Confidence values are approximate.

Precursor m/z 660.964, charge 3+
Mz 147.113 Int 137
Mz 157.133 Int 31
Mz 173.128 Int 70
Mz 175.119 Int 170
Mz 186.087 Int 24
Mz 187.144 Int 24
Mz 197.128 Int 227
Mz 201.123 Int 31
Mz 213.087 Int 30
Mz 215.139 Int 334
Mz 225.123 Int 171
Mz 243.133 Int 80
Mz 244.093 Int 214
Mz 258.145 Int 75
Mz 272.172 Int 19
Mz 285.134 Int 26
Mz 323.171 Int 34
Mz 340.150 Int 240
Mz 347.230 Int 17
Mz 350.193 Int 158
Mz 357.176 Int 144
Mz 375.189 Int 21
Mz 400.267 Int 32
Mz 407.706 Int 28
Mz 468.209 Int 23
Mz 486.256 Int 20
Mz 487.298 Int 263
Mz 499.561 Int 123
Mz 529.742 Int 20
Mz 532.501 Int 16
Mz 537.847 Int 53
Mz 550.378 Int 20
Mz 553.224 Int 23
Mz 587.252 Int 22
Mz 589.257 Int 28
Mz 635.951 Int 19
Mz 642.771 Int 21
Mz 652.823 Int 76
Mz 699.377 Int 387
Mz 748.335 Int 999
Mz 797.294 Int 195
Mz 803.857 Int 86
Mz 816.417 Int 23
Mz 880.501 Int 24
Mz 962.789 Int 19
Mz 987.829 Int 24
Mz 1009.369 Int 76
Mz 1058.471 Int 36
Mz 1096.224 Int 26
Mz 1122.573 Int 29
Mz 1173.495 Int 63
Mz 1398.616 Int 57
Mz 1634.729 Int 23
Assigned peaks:
mz,ion
175.119,y1
213.087,internal-DP
215.139,a2
225.123,b2-H2O
243.133,b2
244.093,internal-DQ
323.171,internal-QPP
340.150,b3-H2O
350.193,y6++
357.176,internal-LDQ
400.267,y3
407.706,y7++
468.209,b4-H2O
487.298,y4
529.742,y9++
553.224,internal-PPQDD
587.252,y10++
642.771,y11-NH3++
699.377,y6
748.335,y13++
803.857,y14-NH3++
1058.471,y9
1173.495,y10
1398.616,y12
Possible sequences: {"ELDQPPQDDEDPDSPKR": "99%"}
Elemental formula: C81H125N23O35 | Cleavages seen: 10 of 16 | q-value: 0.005 | From protein: Cathelicidin-1 (CATHL1, P22226) | Protein's organism: Bos taurus | Peptide ends: one end was not made by the enzyme | Residues whose order the peaks leave open: E1-L2, D3-Q4, P6-Q7, D9-E10, P12-D13, P15-K16

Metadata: Taxon: Bos taurus. Sample details: material: rumen fluid; extract: SDS lysate, in-gel tryptic digest. Digested with trypsin. Data acquired on Q Exactive HF.